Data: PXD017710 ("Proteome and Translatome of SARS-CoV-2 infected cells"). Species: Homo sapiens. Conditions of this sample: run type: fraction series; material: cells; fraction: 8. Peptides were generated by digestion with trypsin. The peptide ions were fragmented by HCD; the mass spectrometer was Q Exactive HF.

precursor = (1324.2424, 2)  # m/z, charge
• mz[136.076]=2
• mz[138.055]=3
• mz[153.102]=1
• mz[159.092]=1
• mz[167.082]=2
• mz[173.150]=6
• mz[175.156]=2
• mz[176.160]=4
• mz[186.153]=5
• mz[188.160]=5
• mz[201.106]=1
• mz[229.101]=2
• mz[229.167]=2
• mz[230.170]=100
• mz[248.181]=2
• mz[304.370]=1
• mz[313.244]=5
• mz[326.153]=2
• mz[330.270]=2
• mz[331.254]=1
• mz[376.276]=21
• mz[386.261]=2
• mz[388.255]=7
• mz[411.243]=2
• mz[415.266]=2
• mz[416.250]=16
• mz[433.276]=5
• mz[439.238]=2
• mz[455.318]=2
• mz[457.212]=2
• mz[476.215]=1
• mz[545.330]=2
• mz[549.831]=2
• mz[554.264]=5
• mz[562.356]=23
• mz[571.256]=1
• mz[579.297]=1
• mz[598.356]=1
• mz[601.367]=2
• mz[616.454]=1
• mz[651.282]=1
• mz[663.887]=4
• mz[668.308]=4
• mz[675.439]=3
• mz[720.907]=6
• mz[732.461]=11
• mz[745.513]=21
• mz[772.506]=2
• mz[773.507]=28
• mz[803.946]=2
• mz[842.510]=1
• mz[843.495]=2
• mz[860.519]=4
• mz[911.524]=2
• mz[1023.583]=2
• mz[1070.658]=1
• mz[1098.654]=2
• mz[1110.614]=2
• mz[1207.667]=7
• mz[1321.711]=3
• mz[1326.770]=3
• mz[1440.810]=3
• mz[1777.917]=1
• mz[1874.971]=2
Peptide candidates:
* (tmt)-WK(tmt)PPMIDNPSYQGIWK(tmt)	99%
Modified residues: a TMT 6/10/11-plex tag on the N-terminus, a TMT 6/10/11-plex tag on K2 and a TMT 6/10/11-plex tag on K16 | Molecular formula: C117[13C]12H194N25[15N]3O29S | Mass error: +3.8 ppm | Share of listed intensity explained: 81% | Bond coverage: 13 of 15 | Protein: Calnexin (CANX, P27824) | Location: 383-398 | Organism: Homo sapiens | Residues the ladder does not order: P4-M5, I6-D7
Peak identities: y1 at 376.276; y2 at 562.356; y3 at 675.439; y4 at 732.461; y5 at 860.519; y6 at 1023.583; y7 at 1110.614; y8 at 1207.667; y9 at 1321.711; y13 at 1777.917; y14 at 1874.971; b1 at 416.250; b2 at 773.507; b5 at 1098.654; b7 at 1326.770; b8 at 1440.810; b8^2 at 720.907; y2-NH3 at 545.330; y5-NH3 at 843.495; b10-H2O^2 at 803.946; a1 at 388.255; a2 at 745.513; a5 at 1070.658; int PM-CO at 201.106; int PM at 229.101; int PPM at 326.153; int PPMI at 439.238; int K(tmt)P at 455.318; int PMID at 457.212; int PSYQ at 476.215; int PPMID at 554.264; int PMIDN at 571.256; int PPMIDN at 668.308; imm. Y at 136.076; imm. W at 159.092; cleaved tag at 230.170